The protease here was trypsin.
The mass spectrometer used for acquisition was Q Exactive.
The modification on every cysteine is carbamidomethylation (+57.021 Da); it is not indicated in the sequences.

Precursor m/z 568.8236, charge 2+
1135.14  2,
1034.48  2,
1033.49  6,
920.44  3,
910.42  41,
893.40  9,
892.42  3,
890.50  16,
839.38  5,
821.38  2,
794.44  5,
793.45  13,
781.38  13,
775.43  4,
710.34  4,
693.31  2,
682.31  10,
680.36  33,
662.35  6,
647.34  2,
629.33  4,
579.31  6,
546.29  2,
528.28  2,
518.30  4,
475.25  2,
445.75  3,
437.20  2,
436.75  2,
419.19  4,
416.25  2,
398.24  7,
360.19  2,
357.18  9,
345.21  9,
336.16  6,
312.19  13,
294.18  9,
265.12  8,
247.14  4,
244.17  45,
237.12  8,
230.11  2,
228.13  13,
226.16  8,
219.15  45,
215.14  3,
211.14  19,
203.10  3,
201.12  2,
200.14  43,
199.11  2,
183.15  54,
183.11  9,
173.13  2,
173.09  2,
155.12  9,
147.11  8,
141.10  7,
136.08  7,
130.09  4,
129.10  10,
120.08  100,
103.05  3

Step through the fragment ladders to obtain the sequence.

For the precursor at m/z 568.8236 in charge state 2+, the neutral mass is 1135.633 Da.

y series, read from the C-terminus, beginning at water plus a proton (19.018):
y1 147.11: +128.09 = K
y2 244.17: +97.06 = P
y3 345.21: +101.04 = T
y4 416.25: +71.04 = A
y5 579.31: +163.06 = Y
y6 680.36: +101.05 = T
y7 793.45: +113.09 = L/I
y8 890.50: +97.05 = P
Beyond the last y ion, up to the whole peptide (MH+): 246.14 = perhaps F + V (order unknown)

Putting the steps together: (246.14 Da)PLTYATPK. This is not a full sequence. Any L could be I.

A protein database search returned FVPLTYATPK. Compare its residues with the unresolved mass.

246.14 = FV (calculated 246.137)
Total: 1135.628 Da calculated, 1135.633 Da from the precursor.

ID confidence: 0.99
Assignments: {"y(1)": 147.11, "y(2)": 244.17, "y(3)": 345.21, "y(4)": 416.25, "y(5)": 579.31, "y(6)": 680.36, "y(7)": 793.45, "y(8)": 890.50, "y(8)(2+)": 445.75, "b(2)": 247.14, "y(1)-18": 129.10, "y(1)-17": 130.09, "y(2)-18": 226.16, "y(4)-18": 398.24, "y(6)-18": 662.35, "y(7)-18": 775.43, "y(8)-18(2+)": 436.75, "a(2)": 219.15, "internal AT": 173.09, "internal PL-28": 183.15, "internal TP": 199.11, "internal PL": 211.14, "internal LT": 215.14, "internal TY-28": 237.12, "internal TY": 265.12, "internal PLT-18": 294.18, "internal PLT": 312.19, "internal TYA": 336.16, "internal TYAT": 437.20, "internal PLTY": 475.25, "internal PLTYA": 546.29, "internal PLTYAT": 647.34, "F immonium": 120.08, "Y immonium": 136.08}